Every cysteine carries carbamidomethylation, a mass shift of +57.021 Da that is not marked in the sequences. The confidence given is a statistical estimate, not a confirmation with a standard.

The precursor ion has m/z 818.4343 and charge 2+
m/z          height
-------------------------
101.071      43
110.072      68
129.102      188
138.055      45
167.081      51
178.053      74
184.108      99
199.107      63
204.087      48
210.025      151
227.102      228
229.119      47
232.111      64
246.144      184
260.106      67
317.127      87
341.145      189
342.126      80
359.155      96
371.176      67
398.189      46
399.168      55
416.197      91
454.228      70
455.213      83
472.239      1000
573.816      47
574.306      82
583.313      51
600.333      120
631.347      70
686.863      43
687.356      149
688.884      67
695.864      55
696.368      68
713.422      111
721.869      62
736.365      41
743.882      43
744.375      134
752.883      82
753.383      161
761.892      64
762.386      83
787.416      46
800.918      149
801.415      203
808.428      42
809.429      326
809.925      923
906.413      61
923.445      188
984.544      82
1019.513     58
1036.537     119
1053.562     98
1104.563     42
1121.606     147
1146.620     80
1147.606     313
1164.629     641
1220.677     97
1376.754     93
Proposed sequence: QMGVVHRDLKPENL
Match confidence: almost certain
Elemental formula: C70H118N22O21S
Theoretical neutral mass: 1634.8563 Da
Precursor mass error: -1.4 ppm
Share of listed intensity explained: 79%
Cleavages seen: 12 of 13
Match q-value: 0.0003
Residues the ladder does not order: Q1-M2
Annotated peaks:
246.144: y2
472.239: y4
600.333: y5
713.422: y6
984.544: y8
1121.606: y9
1220.677: y10
1376.754: y12
688.884: y12(2+)
260.106: b2
317.127: b3
416.197: b4
808.428: b7
923.445: b8
1036.537: b9
1164.629: b10
631.347: b11(2+)
695.864: b12(2+)
752.883: b13(2+)
229.119: y2-NH3
454.228: y4-H2O
455.213: y4-NH3
583.313: y5-NH3
1104.563: y9-NH3
398.189: b4-H2O
399.168: b4-NH3
906.413: b8-NH3
1019.513: b9-NH3
1146.620: b10-H2O
1147.606: b10-NH3
573.816: b10-H2O(2+)
574.306: b10-NH3(2+)
686.863: b12-H2O(2+)
687.356: b12-NH3(2+)
743.882: b13-H2O(2+)
744.375: b13-NH3(2+)
101.071: a1
232.111: a2
809.429: parent-H2O(2+)
809.925: parent-NH3(2+)
199.107: internal PE-CO
227.102: internal PE
341.145: internal PEN
110.072: imm. H
696.368: b12(2+) isotope

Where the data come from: Source species: Homo sapiens. Experimental condition: material: prefrontal cortex, sarkosyl-insoluble filament extract; clinical group: FTLD-TDP type C; extract: sarkosyl-insoluble, chymotrypsin digest; fraction: 3. The peptides come from proteins digested with chymotrypsin. Spectra were acquired by HCD fragmentation; the instrument was Q Exactive Plus.